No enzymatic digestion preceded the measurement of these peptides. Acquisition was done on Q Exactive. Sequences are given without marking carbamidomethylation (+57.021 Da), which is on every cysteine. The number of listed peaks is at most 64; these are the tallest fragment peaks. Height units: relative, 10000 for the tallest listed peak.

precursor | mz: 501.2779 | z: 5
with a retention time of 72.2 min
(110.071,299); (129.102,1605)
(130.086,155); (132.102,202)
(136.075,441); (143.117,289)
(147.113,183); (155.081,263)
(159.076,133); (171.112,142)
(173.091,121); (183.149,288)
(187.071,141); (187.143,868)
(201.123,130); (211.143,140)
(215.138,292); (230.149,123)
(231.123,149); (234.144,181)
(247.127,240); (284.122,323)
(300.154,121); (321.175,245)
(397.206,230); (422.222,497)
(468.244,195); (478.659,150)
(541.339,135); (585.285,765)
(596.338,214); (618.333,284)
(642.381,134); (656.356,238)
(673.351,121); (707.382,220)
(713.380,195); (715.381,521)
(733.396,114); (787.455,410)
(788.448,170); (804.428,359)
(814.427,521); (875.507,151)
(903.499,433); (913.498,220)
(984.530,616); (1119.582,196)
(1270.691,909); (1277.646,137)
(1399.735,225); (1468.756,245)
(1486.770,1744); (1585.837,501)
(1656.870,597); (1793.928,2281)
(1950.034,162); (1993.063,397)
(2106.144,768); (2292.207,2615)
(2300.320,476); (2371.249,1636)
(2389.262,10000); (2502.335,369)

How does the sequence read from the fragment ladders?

Neutral mass 2501.353 Da (precursor m/z 501.2779, 5+).

y series, read from the C-terminus, starting from water plus a proton (19.018):
y1 147.113: +128.095 = K
y2 234.144: +87.031 = S
y3 321.175: +87.031 = S
y4 422.222: +101.047 = T
y5 585.285: +163.063 = Y
y6 713.380: +128.095 = K
y7 814.427: +101.047 = T
y8 913.498: +99.071 = V
y9 984.530: +71.032 = A
y? 1270.691: +286.161 = a gap, left open
y? 1399.735: +129.044 = E
y? 1486.770: +87.035 = S
y? 1585.837: +99.067 = V
y? 1656.870: +71.033 = A
y? 1793.928: +137.058 = H
y? 1993.063: +199.135 = a mass that would fit A + K
y? 2106.144: +113.081 = L/I
y? 2292.207: +186.063 = a mass that would fit W, or A + D, or E + G
y? 2389.262: +97.055 = P
The gap from the last y ion to the whole peptide (MH+) is 113.10, which corresponds to L/I

From the N-terminus, the b series, with one proton (1.007) as its origin:
b2 211.143: +210.136 = a mass that would fit L/I + P
b? 397.206: +186.063 = a mass that would fit W, or A + D, or E + G

These singly charged ions give only part of the sequence: LP[186.063 Da]L[199.135 Da]HAVSE[286.161 Da]AVTKYTSSK. L is written for L/I.

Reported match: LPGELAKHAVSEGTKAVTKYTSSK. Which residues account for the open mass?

186.063 = GE (calculated 186.064)
199.135 = AK (calculated 199.132)
286.161 = GTK (calculated 286.164)
Total: 2501.349 Da calculated, 2501.353 Da from the precursor.

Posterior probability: 99%
Peak assignments: 147.11 y1 +K | 234.14 y2 +S | 321.18 y3 +S | 422.22 y4 +T | 585.29 y5 +Y | 713.38 y6 +K | 814.43 y7 +T | 913.50 y8 +V | 984.53 y9 +A | 1270.69 y12 +GTK | 1399.74 y13 +E | 1486.77 y14 +S | 1585.84 y15 +V | 1656.87 y16 +A | 1793.93 y17 +H | 1993.06 y19 +AK | 2106.14 y20 +L | 2292.21 y22 +GE | 2389.26 y23 +P | 478.66 y23^5 | 211.14 b2 +LP | 397.21 b4 +GE | 129.10 y1-H2O | 130.09 y1-NH3 | 1468.76 y14-H2O | 2371.25 y23-H2O | 183.15 a2 | 2502.34 parent | 143.12 internal AV-CO | 155.08 internal PG | 159.08 internal GT | 171.11 internal AV | 187.07 internal GE | 201.12 internal VT | 230.15 internal TK | 284.12 internal PGE | 300.15 internal GEL | 468.24 internal PGELA | 596.34 internal PGELAK | 110.07 immonium H | 136.08 immonium Y